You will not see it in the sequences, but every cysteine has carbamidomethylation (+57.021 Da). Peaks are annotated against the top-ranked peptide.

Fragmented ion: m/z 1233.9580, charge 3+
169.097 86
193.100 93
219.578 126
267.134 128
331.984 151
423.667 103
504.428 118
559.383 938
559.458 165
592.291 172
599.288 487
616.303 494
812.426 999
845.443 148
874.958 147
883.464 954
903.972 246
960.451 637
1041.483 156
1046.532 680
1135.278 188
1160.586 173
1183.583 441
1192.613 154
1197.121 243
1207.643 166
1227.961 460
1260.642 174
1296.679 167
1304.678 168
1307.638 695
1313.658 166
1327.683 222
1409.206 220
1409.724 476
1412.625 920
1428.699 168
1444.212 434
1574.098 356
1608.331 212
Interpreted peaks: 616.303 = y5; 812.426 = y7; 883.464 = y8; 1046.532 = y9; 1183.583 = y10; 592.291 = y10^2+; 1296.679 = y11; 874.958 = y16^2+; 1313.658 = y25^2+; 1608.331 = y30^2+; 599.288 = b5; 845.443 = b7; 960.451 = b8; 1160.586 = b10; 1307.638 = b11; 1444.212 = b27^2+; 1304.678 = y25-H2O^2+; 1227.961 = p-NH3^3+; 169.097 = internal AP
Peptide call: RQQADFVDLSFPTISSTGPNGAIIHYAPVPETNR via the M+1 peak - 80%; else RQQADFVDLSFPTISSTGPN[Deamidated]GAIIHYAPVPETNR - 5%
Either deamidation, or the instrument picked a heavier isotope.
Protein match: Xaa-Pro aminopeptidase 1 (XPNPEP1, Q9NQW7) | Residues: 371-404 | Species: Homo sapiens | Measured neutral mass: 3698.852 Da (M+1 peak)

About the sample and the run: The biological material was derived from Homo sapiens. Experimental condition: strain: NB4; material: cells; medium: RPMI-1640; method: label-free nanoLC-MS/MS, Q Exactive, Top10 HCD. Digestion was done with trypsin. Fragmentation type: HCD.